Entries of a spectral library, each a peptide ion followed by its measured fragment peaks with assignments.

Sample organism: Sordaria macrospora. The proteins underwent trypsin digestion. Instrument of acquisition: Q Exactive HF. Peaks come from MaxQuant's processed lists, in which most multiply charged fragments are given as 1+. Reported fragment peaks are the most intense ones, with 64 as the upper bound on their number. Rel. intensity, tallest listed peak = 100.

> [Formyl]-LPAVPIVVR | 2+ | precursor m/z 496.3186
70.066 [16] = immonium P
72.082 [3] = immonium V
84.081 [2]
86.097 [11] = immonium L/I
89.060 [3]
116.071 [1]
120.081 [3]
130.087 [1]
133.086 [3]
136.076 [2]
141.103 [2] = PA-CO internal
147.113 [1]
169.098 [10] = PA internal
175.119 [8] = y1
183.150 [4]
185.165 [1]
211.144 [4] = a2
239.139 [55] = b2
240.171 [1]
257.161 [1] = y2-NH3
268.166 [4] = PAV internal
274.187 [1] = y2
282.181 [9] = a3
291.230 [2]
308.233 [1]
310.177 [53] = b3
310.213 [4] = VPI internal
356.231 [2] = y3-NH3
373.188 [3]
373.254 [2] = y3
409.243 [2] = b4
425.780 [2] = y8(2+)
486.344 [1] = y4
566.367 [3] = y5-NH3
583.394 [100] = y5
682.462 [10] = y6
753.499 [8] = y7
Conf.: 90%

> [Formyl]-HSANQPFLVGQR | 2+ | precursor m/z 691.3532
110.072 [34] = immonium H
120.081 [3] = immonium F
129.066 [4]
129.103 [10]
136.076 [10]
138.066 [5] = a1
147.113 [4]
157.134 [8]
166.062 [25] = b1
175.119 [23] = y1
185.129 [5]
186.088 [5] = AN internal
225.099 [16] = a2
235.083 [17] = b2-H2O
253.094 [37] = b2
257.160 [4]
278.125 [6]
288.110 [13]
296.135 [3] = a3
306.120 [18] = b3-H2O
324.130 [11] = b3
345.214 [11]
358.214 [3] = PFL internal
360.199 [29] = y3
393.153 [3]
410.179 [6] = a4
414.275 [4]
415.274 [5]
420.162 [11] = b4-H2O
437.194 [4]
438.174 [24] = b4
446.262 [3]
455.202 [14]
459.268 [15] = y4
520.221 [6]
538.237 [6] = a5
548.221 [11] = b5-H2O
549.208 [9] = b5-NH3
566.233 [27] = b5
572.354 [8] = y5
627.767 [4]
677.352 [3]
719.423 [7] = y6
799.451 [4] = y7-NH3
810.367 [3]
816.475 [100] = y7
826.399 [7]
896.453 [5]
927.509 [9] = y8-NH3
944.534 [19] = y8
992.470 [3]
1041.551 [4] = y9-NH3
1058.576 [30] = y9
1069.544 [3]
1112.587 [4] = y10-NH3
1129.613 [21] = y10
1208.620 [5]
1216.646 [13] = y11
1226.633 [6]
1236.512 [3]
1318.659 [4]
1335.687 [13]
1346.661 [22]
1363.691 [63]
Conf.: 90%